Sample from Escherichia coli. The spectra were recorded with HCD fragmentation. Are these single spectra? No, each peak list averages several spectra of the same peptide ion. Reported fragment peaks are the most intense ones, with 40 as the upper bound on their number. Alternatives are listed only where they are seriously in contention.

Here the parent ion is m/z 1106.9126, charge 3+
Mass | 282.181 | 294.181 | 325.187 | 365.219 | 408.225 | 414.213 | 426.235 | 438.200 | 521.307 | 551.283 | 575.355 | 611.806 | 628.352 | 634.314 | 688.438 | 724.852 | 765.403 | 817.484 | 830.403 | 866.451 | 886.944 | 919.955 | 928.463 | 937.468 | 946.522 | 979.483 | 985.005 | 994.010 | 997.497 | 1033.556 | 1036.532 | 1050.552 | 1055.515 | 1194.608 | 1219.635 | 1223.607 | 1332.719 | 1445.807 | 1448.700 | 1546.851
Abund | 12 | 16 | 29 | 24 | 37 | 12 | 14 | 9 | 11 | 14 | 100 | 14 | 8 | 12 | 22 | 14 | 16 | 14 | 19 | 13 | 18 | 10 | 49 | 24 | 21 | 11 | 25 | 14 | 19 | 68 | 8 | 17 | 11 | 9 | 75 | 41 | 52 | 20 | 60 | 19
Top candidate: YLHTLHTMGPAPEPNLTILWSEELPIAFK
Confidence in the match: near certain, 99%
Mods: none
Monoisotopic mass: 3317.7159 Da
Residues the ladder does not order: Y1-H3, T4-L5, G9-A11, P12-E13, P14-N15, P25-I26, F28-K29
Matched peaks: 575.355: y5; 1219.635: y10; 1033.556: y9; 1448.700: b13; 1332.719: y11; 928.463: b17-H2O 2+; 325.187: int PNL; 985.005: b18-H2O 2+; 365.219: y3; 937.468: b17 2+; 688.438: y6; 946.522: y8; 1445.807: y12; 997.497: b8; 1546.851: y13; 830.403: b15 2+; 886.944: b16 2+; 1050.552: b19 2+; 765.403: b6; 294.181: y2; 724.852: b13 2+; 994.010: b18 2+; 611.806: b11 2+; 817.484: y7; 551.283: int PEPNL; 426.235: int PNLT; 866.451: b7; 282.181: int PIA; 414.213: b3; 979.483: b8-H2O; 438.200: int PEPN; 628.352: b5